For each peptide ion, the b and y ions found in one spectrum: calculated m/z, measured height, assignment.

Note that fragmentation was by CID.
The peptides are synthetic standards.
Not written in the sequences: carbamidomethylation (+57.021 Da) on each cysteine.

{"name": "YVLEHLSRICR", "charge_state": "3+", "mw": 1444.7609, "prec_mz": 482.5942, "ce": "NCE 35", "ms2": {"263.139": [8, "b2"], "346.187": [2, "y5++"], "402.729": [2, "y6++"], "471.259": [9, "y7++"], "535.780": [13, "y8++"], "592.322": [100, "y9++"], "641.856": [5, "y10++"], "642.325": [5, "b5"]}}

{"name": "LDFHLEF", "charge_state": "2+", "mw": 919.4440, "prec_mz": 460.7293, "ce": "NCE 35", "ms2": {"166.086": [69, "y1"], "229.118": [18, "b2"], "257.126": [1, "b4++"], "295.129": [11, "y2"], "346.674": [3, "y5++"], "376.187": [6, "b3"], "378.190": [36, "b6++"], "404.187": [4, "y6++"], "408.213": [2, "y3"], "513.246": [7, "b4"], "545.272": [4, "y4"], "626.330": [14, "b5"], "692.340": [35, "y5"], "755.372": [100, "b6"], "807.367": [21, "y6"]}}

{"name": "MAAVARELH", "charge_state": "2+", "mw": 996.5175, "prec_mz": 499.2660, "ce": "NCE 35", "ms2": {"156.077": [30, "y1"], "203.085": [12, "b2"], "269.161": [23, "y2"], "274.122": [28, "b3"], "300.668": [1, "b6++"], "313.174": [2, "y5++"], "362.709": [11, "y6++"], "373.190": [6, "b4"], "398.203": [61, "y3"], "421.731": [3, "b8++"], "433.746": [20, "y8++"], "444.228": [3, "b5"], "554.305": [12, "y4"], "600.329": [6, "b6"], "625.342": [58, "y5"], "724.410": [25, "y6"], "729.371": [47, "b7"], "795.447": [33, "y7"], "842.455": [100, "b8"], "866.484": [11, "y8"]}}

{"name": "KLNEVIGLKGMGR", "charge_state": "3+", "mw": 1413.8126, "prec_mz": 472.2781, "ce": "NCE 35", "ms2": {"175.119": [11, "y1"], "232.140": [1, "y2"], "242.186": [5, "b2"], "243.140": [5, "b4++"], "274.652": [4, "y5++"], "331.194": [2, "y6++"], "356.229": [2, "b3"], "359.705": [31, "y7++"], "363.181": [5, "y3"], "377.727": [2, "b7++"], "416.247": [12, "y8++"], "420.202": [34, "y4"], "434.269": [32, "b8++"], "465.781": [6, "y9++"], "485.272": [1, "b4"], "530.303": [9, "y10++"], "548.297": [9, "y5"], "584.340": [5, "b5"], "587.324": [44, "y11++"], "592.347": [6, "b11++"], "620.858": [3, "b12++"], "643.866": [69, "y12++"], "661.381": [2, "y6"], "697.424": [3, "b6"], "718.403": [100, "y7"], "754.446": [3, "b7"], "831.487": [8, "y8"], "867.530": [6, "b8"]}}

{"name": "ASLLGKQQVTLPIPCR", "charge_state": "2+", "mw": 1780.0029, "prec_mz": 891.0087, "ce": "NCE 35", "ms2": {"272.160": [1, "b3"], "385.245": [3, "b4"], "413.743": [2, "b8++"], "432.202": [50, "y3"], "442.266": [3, "b5"], "545.286": [3, "y4"], "570.361": [5, "b6"], "642.339": [100, "y5"], "670.379": [9, "y11++"], "698.420": [22, "b7"], "755.423": [44, "y6"], "803.953": [2, "b15++"], "811.974": [6, "y14++"], "826.478": [9, "b8"], "855.490": [5, "y15++"], "856.471": [48, "y7"], "925.547": [15, "b9"], "955.539": [23, "y8"], "1026.594": [10, "b10"], "1083.598": [30, "y9"], "1139.678": [40, "b11"], "1211.656": [46, "y10"], "1236.731": [1, "b12"], "1339.751": [5, "y11"], "1349.815": [36, "b13"], "1396.773": [16, "y12"], "1509.857": [1, "y13"], "1606.899": [2, "b15"]}}

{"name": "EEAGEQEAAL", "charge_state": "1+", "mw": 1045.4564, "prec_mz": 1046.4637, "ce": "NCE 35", "ms2": {"330.130": [2, "b3"], "516.194": [1, "b5"], "531.277": [4, "y5"], "644.252": [6, "b6"], "717.341": [2, "y7"], "773.295": [15, "b7"], "788.378": [12, "y8"], "844.332": [48, "b8"], "915.369": [100, "b9"], "917.421": [1, "y9"]}}

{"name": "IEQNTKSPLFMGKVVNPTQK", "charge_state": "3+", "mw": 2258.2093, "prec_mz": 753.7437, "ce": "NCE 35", "ms2": {"243.134": [7, "b2"], "275.171": [4, "y2"], "371.193": [7, "b3"], "376.219": [6, "y3"], "449.735": [3, "b8++"], "457.277": [8, "y8++"], "473.272": [34, "y4"], "485.235": [7, "b4"], "485.788": [19, "y9++"], "506.277": [4, "b9++"], "551.308": [21, "y10++"], "579.811": [8, "b10++"], "586.283": [18, "b5"], "587.315": [40, "y5"], "624.842": [13, "y11++"], "645.332": [11, "b11++"], "673.842": [100, "b12++"], "681.384": [9, "y12++"], "686.383": [77, "y6"], "714.378": [11, "b6"], "729.911": [32, "y13++"], "737.890": [3, "b13++"], "773.427": [79, "y14++"], "785.452": [87, "y7"], "787.424": [48, "b14++"], "801.410": [16, "b7"], "837.474": [52, "y15++"], "887.998": [42, "y16++"], "893.980": [42, "b16++"], "898.463": [3, "b8"], "913.547": [17, "y8"], "942.506": [7, "b17++"], "945.019": [67, "y17++"], "970.568": [59, "y9"], "993.030": [23, "b18++"], "1009.049": [20, "y18++"], "1011.547": [20, "b9"], "1057.059": [17, "b19++"], "1073.570": [8, "y19++"], "1101.609": [14, "y10"], "1158.615": [19, "b10"], "1248.677": [6, "y11"], "1289.656": [14, "b11"], "1346.677": [7, "b12"], "1361.761": [2, "y12"], "1458.814": [4, "y13"], "1545.846": [2, "y14"]}}

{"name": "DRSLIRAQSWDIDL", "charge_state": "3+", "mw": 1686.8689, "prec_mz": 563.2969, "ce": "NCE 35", "ms2": {"247.129": [22, "y2"], "360.213": [2, "y3"], "371.222": [2, "b6++"], "470.770": [5, "b8++"], "472.251": [3, "b4"], "475.240": [2, "y4"], "514.286": [3, "b9++"], "607.325": [6, "b10++"], "664.839": [19, "b11++"], "665.362": [16, "y11++"], "721.381": [91, "b12++"], "778.894": [100, "b13++"], "786.928": [2, "y13++"], "812.474": [2, "b7"]}}

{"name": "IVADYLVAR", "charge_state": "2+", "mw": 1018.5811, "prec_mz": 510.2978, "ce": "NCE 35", "ms2": {"175.119": [1, "y1"], "213.160": [22, "b2"], "246.156": [5, "y2"], "284.197": [3, "b3"], "345.224": [8, "y3"], "399.224": [4, "b4"], "404.222": [1, "y7++"], "453.756": [1, "y8++"], "458.309": [7, "y4"], "562.287": [5, "b5"], "621.372": [8, "y5"], "675.371": [5, "b6"], "736.399": [12, "y6"], "774.440": [4, "b7"], "807.436": [100, "y7"], "845.477": [2, "b8"], "906.504": [4, "y8"]}}

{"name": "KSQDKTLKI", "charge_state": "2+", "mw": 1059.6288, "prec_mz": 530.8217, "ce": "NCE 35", "ms2": {"260.197": [8, "y2"], "294.161": [3, "b5++"], "344.193": [1, "b3"], "344.685": [9, "b6++"], "373.281": [3, "y3"], "459.220": [16, "b4"], "465.274": [100, "b8++"], "466.774": [15, "y8++"], "474.329": [36, "y4"], "587.315": [5, "b5"], "602.424": [18, "y5"], "688.362": [4, "b6"], "717.451": [5, "y6"], "801.446": [20, "b7"], "845.509": [3, "y7"], "932.541": [18, "y8"]}}

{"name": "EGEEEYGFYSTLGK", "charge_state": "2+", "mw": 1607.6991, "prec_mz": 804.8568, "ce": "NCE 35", "ms2": {"316.114": [3, "b3"], "317.218": [5, "y3"], "418.266": [8, "y4"], "445.157": [3, "b4"], "505.298": [28, "y5"], "574.199": [7, "b5"], "647.304": [1, "y11++"], "668.361": [55, "y6"], "711.825": [2, "y12++"], "737.262": [15, "b6"], "740.336": [1, "y13++"], "815.430": [24, "y7"], "872.451": [100, "y8"], "941.352": [11, "b8"], "1035.515": [80, "y9"], "1104.416": [10, "b9"], "1164.557": [31, "y10"], "1191.448": [4, "b10"], "1292.495": [2, "b11"], "1293.600": [15, "y11"], "1405.579": [6, "b12"], "1462.601": [2, "b13"]}}

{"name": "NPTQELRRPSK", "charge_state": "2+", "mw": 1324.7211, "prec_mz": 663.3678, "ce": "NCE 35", "ms2": {"234.145": [9, "y2"], "313.151": [9, "b3"], "331.198": [9, "y3"], "487.299": [9, "y4"], "498.273": [57, "b8++"], "507.296": [9, "y8++"], "557.820": [22, "y9++"], "570.252": [13, "b5"], "590.315": [100, "b10++"], "606.346": [17, "y10++"], "643.400": [4, "y5"], "683.336": [9, "b6"], "756.484": [22, "y6"], "839.437": [17, "b7"], "995.538": [13, "b8"], "1179.623": [4, "b10"]}}

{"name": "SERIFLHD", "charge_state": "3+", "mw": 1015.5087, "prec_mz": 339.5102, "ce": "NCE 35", "ms2": {"134.045": [4, "y1"], "187.095": [2, "b3++"], "217.082": [14, "b2"], "243.637": [11, "b4++"], "266.132": [14, "y4++"], "271.104": [5, "y2"], "317.171": [10, "b5++"], "373.183": [11, "b3"], "384.188": [43, "y3"], "400.724": [100, "y6++"], "442.243": [14, "b7++"], "465.246": [63, "y7++"], "486.267": [13, "b4"], "531.256": [38, "y4"], "644.340": [2, "y5"]}}